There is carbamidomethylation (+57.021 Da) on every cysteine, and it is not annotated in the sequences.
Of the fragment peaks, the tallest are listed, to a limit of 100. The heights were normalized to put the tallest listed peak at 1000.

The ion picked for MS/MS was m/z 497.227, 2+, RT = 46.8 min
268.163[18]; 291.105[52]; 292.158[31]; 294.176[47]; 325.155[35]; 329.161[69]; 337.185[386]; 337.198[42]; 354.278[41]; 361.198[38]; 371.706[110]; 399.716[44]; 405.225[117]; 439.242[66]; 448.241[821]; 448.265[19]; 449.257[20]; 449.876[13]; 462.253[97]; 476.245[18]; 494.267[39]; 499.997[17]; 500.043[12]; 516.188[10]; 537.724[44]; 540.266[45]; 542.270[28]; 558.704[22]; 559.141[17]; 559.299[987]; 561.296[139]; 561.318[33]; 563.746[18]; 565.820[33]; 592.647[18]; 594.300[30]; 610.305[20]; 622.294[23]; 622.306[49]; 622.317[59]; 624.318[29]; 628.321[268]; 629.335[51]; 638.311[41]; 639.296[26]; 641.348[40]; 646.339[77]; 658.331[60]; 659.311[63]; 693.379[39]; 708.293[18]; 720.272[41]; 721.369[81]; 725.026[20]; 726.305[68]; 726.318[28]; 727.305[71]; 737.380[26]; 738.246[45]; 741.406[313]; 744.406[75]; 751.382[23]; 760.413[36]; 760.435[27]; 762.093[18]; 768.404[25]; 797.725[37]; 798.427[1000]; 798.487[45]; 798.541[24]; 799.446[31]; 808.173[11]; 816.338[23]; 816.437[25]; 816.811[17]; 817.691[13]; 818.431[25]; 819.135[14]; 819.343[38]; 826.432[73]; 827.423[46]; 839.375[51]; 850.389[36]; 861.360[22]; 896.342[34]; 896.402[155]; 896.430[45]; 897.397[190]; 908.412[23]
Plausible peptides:
1. PGLS[Phospho]PGMVR, probability 99%
Mods: phosphorylation on S4; Chemical formula: C39H69N12O14PS; Matched intensity: 63%; Cleavages seen: 8 of 8; Protein: Filamin-A (FLNA, P21333); Protein positions: 1456-1464; Neutral mass: 992.439 Da; Specificity: one end was not made by the enzyme; Order not shown by the fragments: none
Marked peaks:
- 405.225: y3
- 462.253: y4
- 559.299: y5
- 726.305: y6
- 839.375: y7
- 896.402: y8
- 268.163: b3
- 720.272: b7
- 819.343: b8
- 542.270: y5-NH3
- 628.321: y6-H3PO4
- 708.293: y6-H2O
- 741.406: y7-H3PO4
- 798.427: y8-H3PO4
- 399.716: y8-H3PO4++
- 337.185: b4-H3PO4
- 622.306: b7-H3PO4
- 721.369: b8-H3PO4
- 448.241: prec-H3PO4++

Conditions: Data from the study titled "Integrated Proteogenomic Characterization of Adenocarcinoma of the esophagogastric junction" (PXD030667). The sample was sourced from Homo sapiens. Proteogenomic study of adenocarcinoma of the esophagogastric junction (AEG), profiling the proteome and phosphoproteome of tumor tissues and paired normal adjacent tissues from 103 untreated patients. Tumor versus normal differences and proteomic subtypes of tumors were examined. Proteins were cut into peptides with trypsin. Which instrument? autoflex.